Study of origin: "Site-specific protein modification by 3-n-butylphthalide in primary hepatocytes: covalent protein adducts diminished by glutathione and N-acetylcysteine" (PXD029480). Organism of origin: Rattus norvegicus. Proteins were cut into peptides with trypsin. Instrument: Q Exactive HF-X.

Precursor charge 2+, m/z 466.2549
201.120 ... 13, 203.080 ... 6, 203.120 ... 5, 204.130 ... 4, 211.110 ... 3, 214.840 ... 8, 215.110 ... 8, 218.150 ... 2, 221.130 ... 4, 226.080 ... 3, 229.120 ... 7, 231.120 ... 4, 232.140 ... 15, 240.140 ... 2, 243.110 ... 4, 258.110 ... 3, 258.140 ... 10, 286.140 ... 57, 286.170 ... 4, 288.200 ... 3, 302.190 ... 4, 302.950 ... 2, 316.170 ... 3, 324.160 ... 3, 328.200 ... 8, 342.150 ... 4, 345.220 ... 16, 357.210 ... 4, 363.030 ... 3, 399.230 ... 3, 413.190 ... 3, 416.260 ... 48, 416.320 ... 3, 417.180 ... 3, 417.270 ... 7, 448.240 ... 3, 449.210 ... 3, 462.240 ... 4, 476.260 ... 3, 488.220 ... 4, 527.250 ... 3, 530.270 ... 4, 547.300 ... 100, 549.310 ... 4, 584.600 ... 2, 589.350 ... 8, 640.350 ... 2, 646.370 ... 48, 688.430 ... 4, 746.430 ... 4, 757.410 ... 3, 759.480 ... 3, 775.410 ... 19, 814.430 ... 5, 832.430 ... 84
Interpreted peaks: 215.110 -> y2-NH3, 232.140 -> y2, 258.140 -> a3, 286.140 -> b3, 316.170 -> int MAI, 328.200 -> y3-NH3, 345.220 -> y3, 399.230 -> y4-NH3, 416.260 -> y4, 417.180 -> int GEVM, 530.270 -> y5-NH3, 547.300 -> y5, 646.370 -> y6, 775.410 -> y7, 814.430 -> y8-H2O, 832.430 -> y8
ID: VGEVMAIGR
Chance of being right: 99%
Alternatives: n/a
Calculated monoisotopic mass: 930.4957 Da
Precursor error: -0.5 ppm
Share of listed intensity explained: 73%
Specificity: one end was not made by the enzyme